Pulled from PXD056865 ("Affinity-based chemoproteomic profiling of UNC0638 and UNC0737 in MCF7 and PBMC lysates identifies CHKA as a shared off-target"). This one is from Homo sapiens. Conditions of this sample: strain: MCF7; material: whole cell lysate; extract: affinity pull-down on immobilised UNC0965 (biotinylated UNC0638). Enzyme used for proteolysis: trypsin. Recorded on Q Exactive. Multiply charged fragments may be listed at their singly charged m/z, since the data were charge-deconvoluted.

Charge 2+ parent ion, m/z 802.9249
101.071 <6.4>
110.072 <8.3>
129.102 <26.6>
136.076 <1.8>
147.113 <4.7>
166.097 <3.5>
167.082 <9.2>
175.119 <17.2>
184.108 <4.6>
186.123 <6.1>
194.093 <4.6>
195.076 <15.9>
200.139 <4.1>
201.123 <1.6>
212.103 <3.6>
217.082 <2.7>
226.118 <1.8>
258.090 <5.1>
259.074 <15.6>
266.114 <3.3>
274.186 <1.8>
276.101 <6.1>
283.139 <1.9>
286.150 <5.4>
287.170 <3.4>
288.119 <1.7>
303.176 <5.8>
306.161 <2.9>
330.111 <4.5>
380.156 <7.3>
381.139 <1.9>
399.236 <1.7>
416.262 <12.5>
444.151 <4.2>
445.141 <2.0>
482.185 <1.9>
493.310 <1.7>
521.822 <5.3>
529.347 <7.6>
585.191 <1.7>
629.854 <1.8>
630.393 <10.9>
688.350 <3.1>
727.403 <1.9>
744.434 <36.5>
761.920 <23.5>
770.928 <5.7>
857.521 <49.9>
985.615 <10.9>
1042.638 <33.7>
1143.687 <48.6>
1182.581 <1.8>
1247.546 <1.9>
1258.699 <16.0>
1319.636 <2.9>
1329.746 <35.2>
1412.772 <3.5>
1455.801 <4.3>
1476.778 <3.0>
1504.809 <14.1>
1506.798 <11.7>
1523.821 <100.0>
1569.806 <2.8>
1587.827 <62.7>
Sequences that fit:
  QM(ox)ADTGKLNTLLQR | near certain, 99%
Modifications: oxidation on M2
Formula: C66H117N21O23S
Cleavages seen: 13 of 13
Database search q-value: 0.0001
Protein match: Heterogeneous nuclear ribonucleoprotein U (HNRNPU, Q00839)
Location: 545-558
Measured neutral mass: 1603.835 Da
Labelled peaks: 101.071 (a1) | 175.119 (y1) | 186.123 (int. GK) | 212.103 (b2-CH4SO) | 217.082 (int. DT) | 258.090 (b2-H2O) | 259.074 (b2-NH3) | 276.101 (b2) | 283.139 (b3-CH4SO) | 286.150 (y2-NH3) | 287.170 (int. TGK) | 288.119 (int. ADT) | 303.176 (y2) | 330.111 (b3-NH3) | 399.236 (y3-NH3) | 416.262 (y3) | 444.151 (b4-H2O) | 445.141 (b4-NH3) | 493.310 (y8²⁺) | 521.822 (y9²⁺) | 529.347 (y4) | 629.854 (y11²⁺) | 630.393 (y5) | 727.403 (y6-NH3) | 744.434 (y6) | 770.928 (prec-CH4SO²⁺) | 857.521 (y7) | 985.615 (y8) | 1042.638 (y9) | 1143.687 (y10) | 1258.699 (y11) | 1329.746 (y12) | 1476.778 (y13)